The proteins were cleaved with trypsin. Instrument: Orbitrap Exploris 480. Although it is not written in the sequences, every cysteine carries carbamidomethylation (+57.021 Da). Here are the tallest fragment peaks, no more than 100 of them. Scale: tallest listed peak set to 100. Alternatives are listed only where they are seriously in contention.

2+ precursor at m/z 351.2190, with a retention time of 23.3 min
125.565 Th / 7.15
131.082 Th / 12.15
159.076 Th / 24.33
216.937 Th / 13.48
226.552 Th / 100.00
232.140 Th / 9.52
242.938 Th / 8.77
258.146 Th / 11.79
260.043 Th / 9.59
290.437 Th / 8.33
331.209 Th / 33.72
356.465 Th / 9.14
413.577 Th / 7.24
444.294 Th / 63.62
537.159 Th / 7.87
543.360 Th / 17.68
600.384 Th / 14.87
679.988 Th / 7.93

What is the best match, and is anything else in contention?
TGVLVGR
Est. probability: 99%

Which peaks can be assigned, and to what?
[(131.082, "a2"), (159.076, "b2"), (232.140, "y2"), (258.146, "b3"), (331.209, "y3"), (444.294, "y4"), (543.360, "y5"), (600.384, "y6")]

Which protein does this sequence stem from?
GLUG domain-containing protein (SAMN02745226_00307, A0A1M7RXU6), residues 598 to 604.

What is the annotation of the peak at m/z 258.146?
The ion observed at m/z 258.146 is b3. It represents the first 3 residues (TGV), charge 1+.

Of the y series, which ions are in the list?
y2, y3, y4, y5 and y6.

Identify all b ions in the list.
b2 and b3.